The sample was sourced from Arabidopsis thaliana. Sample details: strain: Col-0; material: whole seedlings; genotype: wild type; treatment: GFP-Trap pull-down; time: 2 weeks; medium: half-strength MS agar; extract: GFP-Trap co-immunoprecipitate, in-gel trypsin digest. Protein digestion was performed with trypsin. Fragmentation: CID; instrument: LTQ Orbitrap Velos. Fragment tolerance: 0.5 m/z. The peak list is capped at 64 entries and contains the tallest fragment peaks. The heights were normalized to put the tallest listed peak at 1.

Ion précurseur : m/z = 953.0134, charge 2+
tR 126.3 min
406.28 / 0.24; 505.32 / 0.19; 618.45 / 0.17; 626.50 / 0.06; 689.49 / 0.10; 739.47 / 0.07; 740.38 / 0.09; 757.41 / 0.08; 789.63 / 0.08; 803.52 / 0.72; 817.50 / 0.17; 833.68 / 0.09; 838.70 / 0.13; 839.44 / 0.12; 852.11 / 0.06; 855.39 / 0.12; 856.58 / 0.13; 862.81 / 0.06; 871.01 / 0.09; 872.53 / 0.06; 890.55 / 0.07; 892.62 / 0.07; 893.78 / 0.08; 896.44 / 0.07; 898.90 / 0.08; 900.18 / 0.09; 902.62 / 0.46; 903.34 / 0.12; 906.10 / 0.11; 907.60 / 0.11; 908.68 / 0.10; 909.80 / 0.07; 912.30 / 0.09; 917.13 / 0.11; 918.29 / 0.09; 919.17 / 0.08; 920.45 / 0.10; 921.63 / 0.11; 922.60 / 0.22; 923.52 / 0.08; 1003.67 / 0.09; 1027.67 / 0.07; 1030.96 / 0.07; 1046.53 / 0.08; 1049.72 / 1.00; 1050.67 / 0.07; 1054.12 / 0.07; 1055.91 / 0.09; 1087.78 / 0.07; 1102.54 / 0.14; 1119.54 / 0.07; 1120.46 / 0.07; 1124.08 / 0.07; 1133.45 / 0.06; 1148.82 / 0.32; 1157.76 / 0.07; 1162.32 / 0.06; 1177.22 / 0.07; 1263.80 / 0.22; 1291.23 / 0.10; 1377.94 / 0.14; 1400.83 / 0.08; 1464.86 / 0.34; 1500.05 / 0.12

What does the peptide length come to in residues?
18 residues.

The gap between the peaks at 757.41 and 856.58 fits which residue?
The gap amounts to 99.17; the matching residue is valine (V) at residue mass 99.07.

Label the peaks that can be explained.
y4 406.28, y5 +V 505.32, y6 +L 618.45, y7 +A 689.49, y8 +N 803.52, y9 +V 902.62, y10 +F 1049.72, y11 +V 1148.82, y12 +D 1263.80, y13 +N 1377.94, y14 +S 1464.86, y15(2+) +L 789.63, b7 757.41, b8 +V 856.58, b9 +F 1003.67, b10 +V 1102.54, b13 +NAL 1400.83, b14 +V 1500.05, b7-18 739.47, b7-17 740.38, b8-17 839.44, y10 iso1 1050.67

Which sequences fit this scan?
1. LDVLSNDVFVNALVSSGR [near certain]

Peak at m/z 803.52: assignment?
The m/z 803.52 peak is y8, meaning the last 8 residues (NALVSSGR), charge 1+.

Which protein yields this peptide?
Fructose-1,6-bisphosphatase, cytosolic (CYFBP, Q9MA79), residues 76 to 93 (not unique: other genes encoding it, 1).

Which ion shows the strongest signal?
The peak at m/z 1049.72 is the ion y10, which here means the last 10 residues (FVNALVSSGR), charge 1+.

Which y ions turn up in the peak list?
y4, y5, y6, y7, y8, y9, y10, y11, y12, y13, y14 and y15.